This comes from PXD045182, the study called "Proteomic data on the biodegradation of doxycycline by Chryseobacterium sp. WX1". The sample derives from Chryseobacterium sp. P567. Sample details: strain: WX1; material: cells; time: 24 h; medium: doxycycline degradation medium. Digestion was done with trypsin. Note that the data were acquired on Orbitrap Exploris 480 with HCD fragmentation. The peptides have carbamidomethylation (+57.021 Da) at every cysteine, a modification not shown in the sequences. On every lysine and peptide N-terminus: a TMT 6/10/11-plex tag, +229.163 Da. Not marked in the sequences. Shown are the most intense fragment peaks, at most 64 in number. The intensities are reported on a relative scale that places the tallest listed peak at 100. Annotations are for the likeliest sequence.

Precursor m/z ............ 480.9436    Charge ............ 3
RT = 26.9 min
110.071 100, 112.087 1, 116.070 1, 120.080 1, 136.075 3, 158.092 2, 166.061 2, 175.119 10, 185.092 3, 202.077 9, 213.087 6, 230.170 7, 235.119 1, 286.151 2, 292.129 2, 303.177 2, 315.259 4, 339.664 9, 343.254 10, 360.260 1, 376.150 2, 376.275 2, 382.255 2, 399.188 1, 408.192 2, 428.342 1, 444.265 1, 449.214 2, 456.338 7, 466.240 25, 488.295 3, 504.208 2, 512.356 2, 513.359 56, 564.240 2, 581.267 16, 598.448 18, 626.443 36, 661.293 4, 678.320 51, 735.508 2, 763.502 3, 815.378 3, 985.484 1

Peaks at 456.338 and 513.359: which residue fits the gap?
Gap 57.021: glycine (G), residue mass 57.021.

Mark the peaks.
175.119 (y1 +R) | 303.177 (y2 +Q) | 466.240 (y3 +Y) | 581.267 (y4 +D) | 678.320 (y5 +P) | 339.664 (y5++) | 815.378 (y6 +H) | 408.192 (y6++) | 985.484 (y8 +GI) | 343.254 (b1 +L) | 456.338 (b2 +I) | 513.359 (b3 +G) | 626.443 (b4 +I) | 763.502 (b5 +H) | 382.255 (b5++) | 488.295 (b7++ +PD) | 158.092 (y1-NH3) | 286.151 (y2-NH3) | 449.214 (y3-NH3) | 564.240 (y4-NH3) | 661.293 (y5-NH3) | 399.188 (y6-H2O++) | 315.259 (a1) | 428.342 (a2) | 598.448 (a4) | 735.508 (a5) | 185.092 (internal PD-CO) | 213.087 (internal PD) | 235.119 (internal HP) | 292.129 (internal YQ) | 376.150 (internal PDY) | 504.208 (internal PDYQ) | 110.071 (immonium H) | 112.087 (immonium R-NH3) | 136.075 (immonium Y) | 230.170 (intact tag)

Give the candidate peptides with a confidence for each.
LIGIHPDYQR
Confidence in the match: 99%

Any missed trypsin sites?
Missed cleavages: none.